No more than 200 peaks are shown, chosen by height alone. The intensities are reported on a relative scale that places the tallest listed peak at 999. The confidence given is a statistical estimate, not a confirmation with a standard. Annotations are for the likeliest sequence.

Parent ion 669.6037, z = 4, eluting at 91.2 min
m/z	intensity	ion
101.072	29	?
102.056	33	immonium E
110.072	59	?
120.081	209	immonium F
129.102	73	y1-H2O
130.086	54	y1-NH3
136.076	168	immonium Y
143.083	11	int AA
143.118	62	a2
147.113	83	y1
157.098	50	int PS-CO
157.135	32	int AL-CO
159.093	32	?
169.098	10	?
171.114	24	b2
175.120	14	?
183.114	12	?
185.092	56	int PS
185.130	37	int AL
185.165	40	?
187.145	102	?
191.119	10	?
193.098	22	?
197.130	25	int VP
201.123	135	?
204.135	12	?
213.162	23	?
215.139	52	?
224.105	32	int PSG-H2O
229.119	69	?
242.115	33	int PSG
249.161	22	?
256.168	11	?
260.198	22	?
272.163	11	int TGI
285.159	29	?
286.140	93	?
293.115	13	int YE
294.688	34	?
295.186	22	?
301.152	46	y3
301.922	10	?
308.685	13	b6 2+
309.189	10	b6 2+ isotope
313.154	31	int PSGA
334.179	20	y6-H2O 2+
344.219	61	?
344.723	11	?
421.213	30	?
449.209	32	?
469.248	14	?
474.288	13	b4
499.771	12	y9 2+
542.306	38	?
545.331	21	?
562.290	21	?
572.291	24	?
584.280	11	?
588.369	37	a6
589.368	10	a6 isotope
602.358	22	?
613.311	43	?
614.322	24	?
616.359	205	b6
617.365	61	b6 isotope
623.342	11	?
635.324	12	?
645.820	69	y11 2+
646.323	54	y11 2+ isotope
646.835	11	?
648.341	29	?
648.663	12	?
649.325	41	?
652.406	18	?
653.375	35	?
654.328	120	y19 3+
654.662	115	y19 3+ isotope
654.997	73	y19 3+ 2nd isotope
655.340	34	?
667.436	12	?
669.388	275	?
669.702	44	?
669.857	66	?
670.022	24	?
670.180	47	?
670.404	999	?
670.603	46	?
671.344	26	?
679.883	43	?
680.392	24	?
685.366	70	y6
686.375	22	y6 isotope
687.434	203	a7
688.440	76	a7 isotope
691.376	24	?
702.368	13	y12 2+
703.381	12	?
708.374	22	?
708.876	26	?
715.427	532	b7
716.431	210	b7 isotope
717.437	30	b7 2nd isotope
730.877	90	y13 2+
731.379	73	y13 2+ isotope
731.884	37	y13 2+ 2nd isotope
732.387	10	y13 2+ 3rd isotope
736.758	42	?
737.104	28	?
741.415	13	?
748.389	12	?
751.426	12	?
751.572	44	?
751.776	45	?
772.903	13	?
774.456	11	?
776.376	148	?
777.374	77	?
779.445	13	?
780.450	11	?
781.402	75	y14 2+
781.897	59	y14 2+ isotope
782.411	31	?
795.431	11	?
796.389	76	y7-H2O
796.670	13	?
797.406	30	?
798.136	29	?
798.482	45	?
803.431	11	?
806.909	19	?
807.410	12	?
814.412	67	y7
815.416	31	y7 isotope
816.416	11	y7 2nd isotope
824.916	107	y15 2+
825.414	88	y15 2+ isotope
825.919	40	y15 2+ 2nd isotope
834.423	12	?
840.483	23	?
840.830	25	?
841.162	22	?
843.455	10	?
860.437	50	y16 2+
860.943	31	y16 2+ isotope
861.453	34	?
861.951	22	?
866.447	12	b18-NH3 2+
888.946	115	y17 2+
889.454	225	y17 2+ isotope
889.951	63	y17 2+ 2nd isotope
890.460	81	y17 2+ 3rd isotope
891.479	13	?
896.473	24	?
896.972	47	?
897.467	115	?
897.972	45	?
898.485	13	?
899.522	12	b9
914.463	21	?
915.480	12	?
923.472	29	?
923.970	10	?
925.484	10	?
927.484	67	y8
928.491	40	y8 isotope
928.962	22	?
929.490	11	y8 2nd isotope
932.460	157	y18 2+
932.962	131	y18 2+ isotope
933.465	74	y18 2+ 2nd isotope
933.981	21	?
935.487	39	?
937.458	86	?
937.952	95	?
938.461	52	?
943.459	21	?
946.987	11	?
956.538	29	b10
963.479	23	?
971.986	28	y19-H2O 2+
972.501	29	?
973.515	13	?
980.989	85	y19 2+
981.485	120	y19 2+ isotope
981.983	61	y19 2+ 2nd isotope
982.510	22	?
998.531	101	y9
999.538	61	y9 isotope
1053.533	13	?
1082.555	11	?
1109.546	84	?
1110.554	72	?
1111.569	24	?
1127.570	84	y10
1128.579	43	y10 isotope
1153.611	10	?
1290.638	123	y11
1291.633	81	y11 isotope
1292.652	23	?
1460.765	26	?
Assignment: GLFRAAVPSGASTGIYEALELRDGD[-18.0106]K (60%); GLFRAAVPSGASTGIYEALELRD[-18.0106]GDK (25%)
Same sequence; the site is what is uncertain.
Source protein: Gamma-enolase (Eno2, P17183) | Protein positions: 29-54 | Organism: Mus musculus

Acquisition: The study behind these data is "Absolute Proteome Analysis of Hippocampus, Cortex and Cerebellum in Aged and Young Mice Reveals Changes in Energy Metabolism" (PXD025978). organism=Mus musculus. Digestion protease: trypsin. Acquired on Q Exactive HF with HCD.